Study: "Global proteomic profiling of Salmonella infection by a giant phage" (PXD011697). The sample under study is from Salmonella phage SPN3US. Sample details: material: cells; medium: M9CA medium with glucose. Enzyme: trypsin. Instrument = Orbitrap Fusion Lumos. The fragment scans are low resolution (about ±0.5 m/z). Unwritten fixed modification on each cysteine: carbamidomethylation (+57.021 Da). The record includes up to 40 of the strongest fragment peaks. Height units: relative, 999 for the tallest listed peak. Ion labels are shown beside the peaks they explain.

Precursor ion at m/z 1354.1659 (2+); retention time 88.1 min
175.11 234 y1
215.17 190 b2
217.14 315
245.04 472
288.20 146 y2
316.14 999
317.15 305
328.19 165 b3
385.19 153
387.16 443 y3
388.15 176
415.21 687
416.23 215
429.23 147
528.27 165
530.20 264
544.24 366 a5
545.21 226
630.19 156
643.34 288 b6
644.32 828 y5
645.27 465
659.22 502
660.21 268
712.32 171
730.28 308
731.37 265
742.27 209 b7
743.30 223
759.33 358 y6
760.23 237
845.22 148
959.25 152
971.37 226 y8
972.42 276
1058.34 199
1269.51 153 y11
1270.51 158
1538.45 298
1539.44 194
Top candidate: DVLPFAVEDAIPGNPSNPDDQEVIR
Chance of being right: 90%
Mass error: +1.3 ppm; Bonds covered: 11 of 24; Protein: Uncharacterized protein (SPN3US_0225, G5DEW8); Order taken from the database: D1-V2, P4-A6, E8-N14, P15-N17, P18-D19, Q21-E22